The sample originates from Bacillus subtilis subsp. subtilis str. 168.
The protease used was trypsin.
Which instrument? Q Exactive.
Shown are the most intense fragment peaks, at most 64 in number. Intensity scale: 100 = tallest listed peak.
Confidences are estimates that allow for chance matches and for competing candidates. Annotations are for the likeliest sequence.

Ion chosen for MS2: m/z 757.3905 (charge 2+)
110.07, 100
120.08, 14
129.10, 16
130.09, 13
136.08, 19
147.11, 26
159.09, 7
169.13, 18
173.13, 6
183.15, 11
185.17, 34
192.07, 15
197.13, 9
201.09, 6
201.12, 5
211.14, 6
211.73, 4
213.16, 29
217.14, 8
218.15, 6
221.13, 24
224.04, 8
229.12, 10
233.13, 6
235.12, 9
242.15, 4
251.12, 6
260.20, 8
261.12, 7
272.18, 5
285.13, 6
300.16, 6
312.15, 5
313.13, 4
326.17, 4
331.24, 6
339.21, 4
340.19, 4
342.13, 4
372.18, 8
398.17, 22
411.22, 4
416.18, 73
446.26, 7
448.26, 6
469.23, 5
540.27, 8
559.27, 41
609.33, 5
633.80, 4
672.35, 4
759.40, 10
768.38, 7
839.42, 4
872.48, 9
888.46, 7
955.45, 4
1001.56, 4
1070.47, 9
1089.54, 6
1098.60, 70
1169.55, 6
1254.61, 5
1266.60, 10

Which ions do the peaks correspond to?
147.11 → y1
260.20 → y2
331.24 → y3
446.26 → y4
888.46 → y8
1001.56 → y9
1098.60 → y10
416.18 → b3
129.10 → y1-H2O
130.09 → y1-NH3
609.33 → y11-H2O 2+
398.17 → b3-H2O
251.12 → a2
183.15 → internal PI-CO
201.09 → internal EA
201.12 → internal LD-CO
211.14 → internal PI
229.12 → internal LD
235.12 → internal HP
285.13 → internal FH
300.16 → internal ALD
340.19 → internal PIE
469.23 → internal PIEE
540.27 → internal PIEEA
110.07 → immonium H
120.08 → immonium F

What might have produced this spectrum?
MFHPIEEALDALK
Assignment confidence: 99%
Other possibilities: -

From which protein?
Riboflavin biosynthesis protein RibBA (ribBA, P17620), residues 1 to 13.

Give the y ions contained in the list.
y1, y2, y3, y4, y8, y9 and y10.

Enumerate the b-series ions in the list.
b3.

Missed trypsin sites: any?
The peptide contains none.